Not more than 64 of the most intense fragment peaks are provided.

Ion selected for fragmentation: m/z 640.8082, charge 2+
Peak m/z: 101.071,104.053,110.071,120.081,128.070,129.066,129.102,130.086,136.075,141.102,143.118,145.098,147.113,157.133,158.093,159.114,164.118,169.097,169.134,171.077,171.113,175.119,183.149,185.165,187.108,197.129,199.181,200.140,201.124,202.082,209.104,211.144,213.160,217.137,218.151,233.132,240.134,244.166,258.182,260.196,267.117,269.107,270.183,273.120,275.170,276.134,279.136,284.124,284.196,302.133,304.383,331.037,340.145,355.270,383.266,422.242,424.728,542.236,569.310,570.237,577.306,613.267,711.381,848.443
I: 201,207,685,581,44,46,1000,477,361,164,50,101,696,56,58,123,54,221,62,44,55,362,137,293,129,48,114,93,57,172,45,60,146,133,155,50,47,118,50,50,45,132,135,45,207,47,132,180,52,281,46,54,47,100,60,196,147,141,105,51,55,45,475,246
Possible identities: {"VSDMHAAFFGAK": "almost certain"}
Modifications: none
Elemental formula: C58H85N15O16S
Theoretical neutral mass: 1279.6019 Da
Precursor error: -0.1 ppm
Cleavages seen: 9 of 11
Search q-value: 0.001
Protein match: Uncharacterized protein (PCOR1329_LOCUS57046, A0ABN9VDH7)
Location: 182-193
Measured neutral mass: 1279.602 Da
Termini: one end was not made by the enzyme
Assignments: 101.071 [internal GA-CO] | 104.053 [immonium M] | 110.071 [immonium H] | 120.081 [immonium F] | 129.066 [internal GA] | 129.102 [y1-H2O] | 130.086 [y1-NH3] | 147.113 [y1] | 159.114 [a2] | 169.097 [b2-H2O] | 187.108 [b2] | 200.140 [y2-H2O] | 201.124 [y2-NH3] | 209.104 [internal HA] | 218.151 [y2] | 269.107 [internal MH] | 275.170 [y3] | 276.134 [internal FGA] | 284.124 [b3-H2O] | 302.133 [b3] | 340.145 [internal MHA] | 422.242 [y4] | 424.728 [y8^2] | 569.310 [y5] | 570.237 [b5] | 711.381 [y7] | 848.443 [y8]

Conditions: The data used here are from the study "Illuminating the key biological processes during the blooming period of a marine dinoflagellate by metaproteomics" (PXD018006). Organism(s): Prorocentrum donghaiense. The sample was digested using trypsin. The instrument in this experiment was Q Exactive HF; ions were fragmented by HCD.